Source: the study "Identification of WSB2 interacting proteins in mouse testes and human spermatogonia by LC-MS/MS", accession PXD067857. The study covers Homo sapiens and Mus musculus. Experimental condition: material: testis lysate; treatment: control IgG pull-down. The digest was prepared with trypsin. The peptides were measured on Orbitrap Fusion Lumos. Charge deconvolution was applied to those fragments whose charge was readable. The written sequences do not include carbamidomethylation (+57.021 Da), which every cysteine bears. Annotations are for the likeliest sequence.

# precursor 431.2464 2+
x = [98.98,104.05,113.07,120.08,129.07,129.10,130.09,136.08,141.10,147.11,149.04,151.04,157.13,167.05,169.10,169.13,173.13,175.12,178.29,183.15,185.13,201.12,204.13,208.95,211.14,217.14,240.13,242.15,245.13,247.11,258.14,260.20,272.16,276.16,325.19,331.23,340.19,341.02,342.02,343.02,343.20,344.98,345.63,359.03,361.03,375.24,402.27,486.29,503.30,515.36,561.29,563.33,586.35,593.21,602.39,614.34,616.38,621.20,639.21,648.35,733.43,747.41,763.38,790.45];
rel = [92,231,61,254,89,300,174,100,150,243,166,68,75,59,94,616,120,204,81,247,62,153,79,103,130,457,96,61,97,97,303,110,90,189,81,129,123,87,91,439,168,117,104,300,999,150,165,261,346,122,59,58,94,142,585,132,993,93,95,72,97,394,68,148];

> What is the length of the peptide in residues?
A total of 9 residues.

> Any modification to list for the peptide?
Nope.

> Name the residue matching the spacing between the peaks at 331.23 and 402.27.
Difference 71.04, in line with alanine (A) (residue mass 71.04).

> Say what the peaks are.
147.11 y1
260.20 y2
331.23 y3
402.27 y4
515.36 y5
602.39 y6
733.43 y7
790.45 y8
129.07 b2
129.10 y1-H2O
130.09 y1-NH3
104.05 imm. M

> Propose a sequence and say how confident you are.
AGMSLAALK, confident

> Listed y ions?
y1, y2, y3, y4, y5, y6, y7 and y8.